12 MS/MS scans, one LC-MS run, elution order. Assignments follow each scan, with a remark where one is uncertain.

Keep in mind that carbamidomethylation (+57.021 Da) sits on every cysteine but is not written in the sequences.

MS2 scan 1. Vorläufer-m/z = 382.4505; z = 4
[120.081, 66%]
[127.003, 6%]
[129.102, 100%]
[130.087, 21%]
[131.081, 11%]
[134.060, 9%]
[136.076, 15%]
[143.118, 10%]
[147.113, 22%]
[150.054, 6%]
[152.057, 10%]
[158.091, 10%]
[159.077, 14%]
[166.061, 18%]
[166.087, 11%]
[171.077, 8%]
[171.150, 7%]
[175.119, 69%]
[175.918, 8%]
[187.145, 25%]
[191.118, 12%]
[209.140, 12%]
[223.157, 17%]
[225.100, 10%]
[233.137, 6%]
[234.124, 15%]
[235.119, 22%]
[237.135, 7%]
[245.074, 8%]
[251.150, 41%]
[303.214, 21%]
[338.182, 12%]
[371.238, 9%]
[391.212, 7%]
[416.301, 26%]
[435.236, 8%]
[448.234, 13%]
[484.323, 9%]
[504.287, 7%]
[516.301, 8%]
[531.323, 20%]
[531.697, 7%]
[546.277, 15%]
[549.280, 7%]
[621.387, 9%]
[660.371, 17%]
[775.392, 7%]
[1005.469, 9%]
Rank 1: ILHSAETDEDLKR
Estimated confidence: 95%
Close rivals: none in contention
Identified fragments: y1-NH3 at 158.091; y1 at 175.119; y2 at 303.214; int LHS at 338.182; y3 at 416.301; b5-H2O at 504.287; y4 at 531.323; y5 at 660.371; y6 at 775.392; y8 at 1005.469

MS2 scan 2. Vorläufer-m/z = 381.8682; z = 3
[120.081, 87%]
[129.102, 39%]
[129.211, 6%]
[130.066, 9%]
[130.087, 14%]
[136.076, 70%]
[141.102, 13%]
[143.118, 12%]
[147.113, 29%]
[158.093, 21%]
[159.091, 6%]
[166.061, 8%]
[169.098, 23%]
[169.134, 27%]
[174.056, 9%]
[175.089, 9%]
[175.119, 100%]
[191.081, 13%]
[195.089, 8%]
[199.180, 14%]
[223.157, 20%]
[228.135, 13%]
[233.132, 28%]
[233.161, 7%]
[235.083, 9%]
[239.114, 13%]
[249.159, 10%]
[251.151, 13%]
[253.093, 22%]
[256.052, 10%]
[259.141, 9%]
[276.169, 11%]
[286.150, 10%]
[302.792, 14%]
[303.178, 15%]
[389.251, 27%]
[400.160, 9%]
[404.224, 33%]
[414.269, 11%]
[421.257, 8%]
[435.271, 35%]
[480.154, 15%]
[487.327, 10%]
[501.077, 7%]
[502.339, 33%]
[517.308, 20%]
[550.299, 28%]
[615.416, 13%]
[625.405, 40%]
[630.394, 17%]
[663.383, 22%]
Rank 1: NFDHLLTQR
Estimated confidence: 99%
Close rivals: none in contention
Identified fragments: imm. F at 120.081; y1-NH3 at 158.093; y1 at 175.119; y2-NH3 at 286.150; y2 at 303.178; int FDH at 400.160; y3 at 404.224; y4 at 517.308; y5 at 630.394

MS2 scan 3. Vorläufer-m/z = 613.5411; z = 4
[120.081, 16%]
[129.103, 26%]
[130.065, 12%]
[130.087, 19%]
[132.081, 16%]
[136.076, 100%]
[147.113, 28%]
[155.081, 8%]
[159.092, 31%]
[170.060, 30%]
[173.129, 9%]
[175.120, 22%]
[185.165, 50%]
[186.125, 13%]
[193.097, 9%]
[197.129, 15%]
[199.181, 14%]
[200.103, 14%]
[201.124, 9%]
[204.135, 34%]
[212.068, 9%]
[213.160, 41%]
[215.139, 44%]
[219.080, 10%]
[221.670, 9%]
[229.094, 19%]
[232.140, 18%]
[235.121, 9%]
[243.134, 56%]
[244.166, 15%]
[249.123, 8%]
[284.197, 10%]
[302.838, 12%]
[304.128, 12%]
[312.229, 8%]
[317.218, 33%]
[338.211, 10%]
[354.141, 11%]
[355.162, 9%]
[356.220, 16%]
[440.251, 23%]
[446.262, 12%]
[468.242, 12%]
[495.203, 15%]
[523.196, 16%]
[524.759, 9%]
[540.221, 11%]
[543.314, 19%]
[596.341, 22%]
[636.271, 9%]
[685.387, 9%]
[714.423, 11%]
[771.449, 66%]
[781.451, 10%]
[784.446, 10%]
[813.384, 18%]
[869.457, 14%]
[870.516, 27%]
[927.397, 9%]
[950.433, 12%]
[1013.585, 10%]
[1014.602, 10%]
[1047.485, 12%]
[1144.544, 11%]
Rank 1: WESHIYAGYTVPPHYDSMIGK
Estimated confidence: 90%
Close rivals: none in contention
Identified fragments: y1-H2O at 129.103; y1-NH3 at 130.087; imm. Y at 136.076; y1 at 147.113; imm. W at 159.092; y2-H2O at 186.125; y2 at 204.135; y3 at 317.218; int ESH at 354.141; b4 at 540.221; y7 at 813.384; y8 at 950.433; y9 at 1047.485; y10 at 1144.544

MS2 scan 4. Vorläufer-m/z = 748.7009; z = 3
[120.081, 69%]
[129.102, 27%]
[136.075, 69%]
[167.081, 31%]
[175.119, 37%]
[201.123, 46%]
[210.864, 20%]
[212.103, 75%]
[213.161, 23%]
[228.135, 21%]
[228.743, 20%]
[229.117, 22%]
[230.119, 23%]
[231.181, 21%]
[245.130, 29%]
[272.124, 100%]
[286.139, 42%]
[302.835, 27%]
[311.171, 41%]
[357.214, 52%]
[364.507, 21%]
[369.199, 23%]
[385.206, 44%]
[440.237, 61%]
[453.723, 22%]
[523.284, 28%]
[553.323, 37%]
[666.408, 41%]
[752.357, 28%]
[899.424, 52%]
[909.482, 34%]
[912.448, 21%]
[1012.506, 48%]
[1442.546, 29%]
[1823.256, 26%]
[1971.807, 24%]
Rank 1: FPNVYGIDM(+15.99)PNANELIAHGR
Estimated confidence: 90%
Close rivals: none in contention
Identified fragments: imm. F at 120.081; imm. Y at 136.075; y1 at 175.119; b2 at 245.130; int GID at 286.139; int PNV at 311.171; y3 at 369.199; y4 at 440.237; y5 at 553.323; y6 at 666.408; y8 at 909.482

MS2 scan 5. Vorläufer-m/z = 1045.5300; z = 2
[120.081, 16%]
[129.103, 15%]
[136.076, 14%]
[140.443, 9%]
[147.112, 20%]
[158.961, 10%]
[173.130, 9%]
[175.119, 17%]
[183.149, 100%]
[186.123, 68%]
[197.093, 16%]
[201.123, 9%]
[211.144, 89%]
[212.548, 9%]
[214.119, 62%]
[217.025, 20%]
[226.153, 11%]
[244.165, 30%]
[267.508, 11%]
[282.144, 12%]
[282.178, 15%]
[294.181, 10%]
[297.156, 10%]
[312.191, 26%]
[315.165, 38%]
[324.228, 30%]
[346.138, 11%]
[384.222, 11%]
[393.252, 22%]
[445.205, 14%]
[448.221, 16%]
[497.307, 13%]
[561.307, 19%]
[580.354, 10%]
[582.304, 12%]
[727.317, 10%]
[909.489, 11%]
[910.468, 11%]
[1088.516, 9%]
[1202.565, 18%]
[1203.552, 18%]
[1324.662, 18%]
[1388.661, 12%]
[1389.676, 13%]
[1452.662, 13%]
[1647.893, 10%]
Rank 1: NVTPILSVNDSELM(+15.99)IGM(+15.99)PK
Estimated confidence: 90%
Close rivals: none in contention
Identified fragments: y1-H2O at 129.103; y1 at 147.112; a2 at 186.123; b2-NH3 at 197.093; b2 at 214.119; y2-H2O at 226.153; y2 at 244.165; int TPI-H2O at 294.181; b3-H2O at 297.156; int TPI at 312.191; b3 at 315.165; int PIL at 324.228; y4-CH4SO at 384.222; y4 at 448.221; y5-CH4SO at 497.307; y5 at 561.307; y11-CH4SO at 1202.565; y13-CH4SO at 1388.661; y13-CH4SO iso1 at 1389.676; y13 at 1452.662

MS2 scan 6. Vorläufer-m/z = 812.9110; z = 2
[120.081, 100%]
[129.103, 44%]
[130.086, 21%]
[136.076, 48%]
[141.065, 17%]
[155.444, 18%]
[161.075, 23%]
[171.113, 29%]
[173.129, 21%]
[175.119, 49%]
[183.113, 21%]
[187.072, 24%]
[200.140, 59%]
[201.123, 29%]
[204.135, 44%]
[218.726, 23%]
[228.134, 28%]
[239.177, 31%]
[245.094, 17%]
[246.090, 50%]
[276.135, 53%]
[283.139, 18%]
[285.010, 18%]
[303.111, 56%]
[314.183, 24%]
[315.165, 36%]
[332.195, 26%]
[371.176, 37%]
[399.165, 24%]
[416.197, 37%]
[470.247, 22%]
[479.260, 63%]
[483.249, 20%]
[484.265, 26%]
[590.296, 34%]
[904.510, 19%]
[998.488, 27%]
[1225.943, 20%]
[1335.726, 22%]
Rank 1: LGMNIVENFQFQGK
Estimated confidence: 90%
Close rivals: none in contention
Identified fragments: imm. F at 120.081; y1-H2O at 129.103; y1-NH3 at 130.086; b2 at 171.113; y2 at 204.135; int GMN at 303.111; y3-H2O at 314.183; y3-NH3 at 315.165; y3 at 332.195; b4-NH3 at 399.165; b4 at 416.197; y4 at 479.260; y5-NH3 at 590.296

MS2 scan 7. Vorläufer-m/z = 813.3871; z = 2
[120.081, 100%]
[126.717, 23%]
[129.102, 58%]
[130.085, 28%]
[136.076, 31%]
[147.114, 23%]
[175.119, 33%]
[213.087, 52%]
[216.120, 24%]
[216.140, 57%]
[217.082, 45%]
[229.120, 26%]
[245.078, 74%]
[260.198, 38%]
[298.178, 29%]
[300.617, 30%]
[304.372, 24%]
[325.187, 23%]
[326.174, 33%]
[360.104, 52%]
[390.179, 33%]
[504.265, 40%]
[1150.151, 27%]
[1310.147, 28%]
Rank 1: DEDFNQFIIDEIK
Estimated confidence: 90%
Close rivals: none in contention
Identified fragments: imm. F at 120.081; y1-H2O at 129.102; y1-NH3 at 130.085; y1 at 147.114; a2 at 217.082; int ID at 229.120; b2 at 245.078; y2 at 260.198; b3 at 360.104; int FNQ at 390.179; y4 at 504.265

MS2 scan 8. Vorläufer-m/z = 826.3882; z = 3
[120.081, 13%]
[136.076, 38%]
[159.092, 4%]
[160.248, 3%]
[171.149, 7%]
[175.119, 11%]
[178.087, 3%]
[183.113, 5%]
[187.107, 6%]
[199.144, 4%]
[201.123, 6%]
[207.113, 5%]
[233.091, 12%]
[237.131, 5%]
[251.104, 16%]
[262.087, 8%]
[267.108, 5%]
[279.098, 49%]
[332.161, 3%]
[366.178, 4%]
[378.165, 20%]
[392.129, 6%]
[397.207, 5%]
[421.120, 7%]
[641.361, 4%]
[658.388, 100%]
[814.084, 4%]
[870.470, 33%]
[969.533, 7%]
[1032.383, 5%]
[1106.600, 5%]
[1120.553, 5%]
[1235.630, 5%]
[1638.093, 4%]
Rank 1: YDVVTCMEMLEHVPDPSSIVR
Estimated confidence: 90%
Close rivals: none in contention
Identified fragments: imm. Y at 136.076; int VV-CO at 171.149; y1 at 175.119; int VT-H2O at 183.113; int VV at 199.144; int VT at 201.123; a2 at 251.104; int TC at 262.087; int EH at 267.108; b2 at 279.098; int EHV at 366.178; b3 at 378.165; int MEM at 392.129; int CME at 421.120; y6-NH3 at 641.361; y6 at 658.388; y8 at 870.470; y9 at 969.533; y10 at 1106.600; y11 at 1235.630

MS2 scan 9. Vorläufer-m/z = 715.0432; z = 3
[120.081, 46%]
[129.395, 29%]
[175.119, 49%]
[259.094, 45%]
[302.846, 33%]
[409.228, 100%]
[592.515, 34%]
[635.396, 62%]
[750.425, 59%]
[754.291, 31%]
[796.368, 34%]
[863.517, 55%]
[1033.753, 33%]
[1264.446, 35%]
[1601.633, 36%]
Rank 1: SDNHTLQIEEILDLLPHR
Estimated confidence: 90%
Close rivals: none in contention
Identified fragments: y1 at 175.119; int EE at 259.094; y3 at 409.228; y5 at 635.396; y6 at 750.425; b7 at 796.368; y7 at 863.517

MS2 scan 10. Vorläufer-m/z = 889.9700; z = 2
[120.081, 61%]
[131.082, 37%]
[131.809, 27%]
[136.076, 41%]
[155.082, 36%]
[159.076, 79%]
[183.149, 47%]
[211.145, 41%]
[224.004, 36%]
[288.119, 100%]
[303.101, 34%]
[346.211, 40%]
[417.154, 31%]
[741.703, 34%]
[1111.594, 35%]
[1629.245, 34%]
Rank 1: TGELGPLYDLFNLAQK
Estimated confidence: 90%
Close rivals: none in contention
Identified fragments: imm. F at 120.081; a2 at 131.082; imm. Y at 136.076; int GP at 155.082; b2 at 159.076; int PL-CO at 183.149; int PL at 211.145; b3 at 288.119; y3 at 346.211; y9 at 1111.594

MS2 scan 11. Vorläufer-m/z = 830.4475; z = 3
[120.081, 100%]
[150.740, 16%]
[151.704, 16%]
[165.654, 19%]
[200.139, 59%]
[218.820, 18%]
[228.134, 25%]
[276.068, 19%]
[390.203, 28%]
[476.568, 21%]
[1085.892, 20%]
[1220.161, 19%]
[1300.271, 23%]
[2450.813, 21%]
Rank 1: NIYTGPTAPAFLTDNLLAILNEK
Estimated confidence: 60%
Close rivals: none in contention
Identified fragments: imm. F at 120.081; a2 at 200.139; b2 at 228.134; y3 at 390.203

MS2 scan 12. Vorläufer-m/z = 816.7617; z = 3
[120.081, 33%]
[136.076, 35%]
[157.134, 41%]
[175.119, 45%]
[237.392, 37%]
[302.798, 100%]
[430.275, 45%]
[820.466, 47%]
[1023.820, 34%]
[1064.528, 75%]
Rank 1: MALEDVLIVTAEVDENLYLAAR
Estimated confidence: 60%
Close rivals: none in contention
Identified fragments: imm. Y at 136.076; y1 at 175.119; y4 at 430.275; y7 at 820.466; y9 at 1064.528

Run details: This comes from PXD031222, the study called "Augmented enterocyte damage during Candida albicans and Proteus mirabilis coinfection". Species listed for the study: Candida albicans and Proteus mirabilis HI4320. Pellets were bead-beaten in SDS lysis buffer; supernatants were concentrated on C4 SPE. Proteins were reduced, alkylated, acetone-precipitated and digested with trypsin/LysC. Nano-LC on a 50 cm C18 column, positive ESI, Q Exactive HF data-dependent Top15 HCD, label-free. Digestion of the proteins employed trypsin. Spectra from Q Exactive HF.